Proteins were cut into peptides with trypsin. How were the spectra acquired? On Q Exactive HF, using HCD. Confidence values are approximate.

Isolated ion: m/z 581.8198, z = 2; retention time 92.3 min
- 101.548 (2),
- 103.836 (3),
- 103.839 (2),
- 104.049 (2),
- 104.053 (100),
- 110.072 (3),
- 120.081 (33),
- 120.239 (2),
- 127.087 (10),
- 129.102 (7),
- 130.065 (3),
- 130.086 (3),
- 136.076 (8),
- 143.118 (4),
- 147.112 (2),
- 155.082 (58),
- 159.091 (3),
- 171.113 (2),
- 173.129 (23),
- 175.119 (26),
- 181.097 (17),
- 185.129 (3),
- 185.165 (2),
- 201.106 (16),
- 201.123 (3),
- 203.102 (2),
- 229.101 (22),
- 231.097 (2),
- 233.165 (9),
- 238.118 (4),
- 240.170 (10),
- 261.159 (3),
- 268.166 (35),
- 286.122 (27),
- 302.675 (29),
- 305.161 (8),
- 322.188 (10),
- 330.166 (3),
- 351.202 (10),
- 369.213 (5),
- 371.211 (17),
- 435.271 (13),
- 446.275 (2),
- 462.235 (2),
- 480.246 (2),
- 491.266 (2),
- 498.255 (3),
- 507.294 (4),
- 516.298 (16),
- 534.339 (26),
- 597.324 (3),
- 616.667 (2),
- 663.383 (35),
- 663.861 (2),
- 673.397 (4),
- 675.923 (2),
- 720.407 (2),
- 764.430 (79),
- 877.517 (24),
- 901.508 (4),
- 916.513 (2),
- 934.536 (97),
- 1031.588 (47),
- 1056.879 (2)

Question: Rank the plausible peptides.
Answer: MPGLTEVIFR [0.99]

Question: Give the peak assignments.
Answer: 175.12 -> y1; 322.19 -> y2; 435.27 -> y3; 534.34 -> y4; 663.38 -> y5; 764.43 -> y6; 877.52 -> y7; 934.54 -> y8; 1031.59 -> y9; 516.30 -> y9 2+; 229.10 -> b2; 286.12 -> b3; 305.16 -> y2-NH3; 507.29 -> y9-H2O 2+; 201.11 -> a2; 127.09 -> int. PG-CO; 143.12 -> int. GL-CO; 155.08 -> int. PG; 171.11 -> int. GL; 203.10 -> int. TE-CO; 231.10 -> int. TE; 233.17 -> int. IF-CO; 261.16 -> int. IF; 268.17 -> int. PGL; 330.17 -> int. TEV; 369.21 -> int. PGLT; 498.26 -> int. PGLTE; 597.32 -> int. PGLTEV; 104.05 -> imm. M; 120.08 -> imm. F

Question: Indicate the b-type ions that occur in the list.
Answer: b2 and b3.

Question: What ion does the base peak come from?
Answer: The ion imm. M gives the peak at m/z 104.053; it corresponds to the immonium ion of methionine.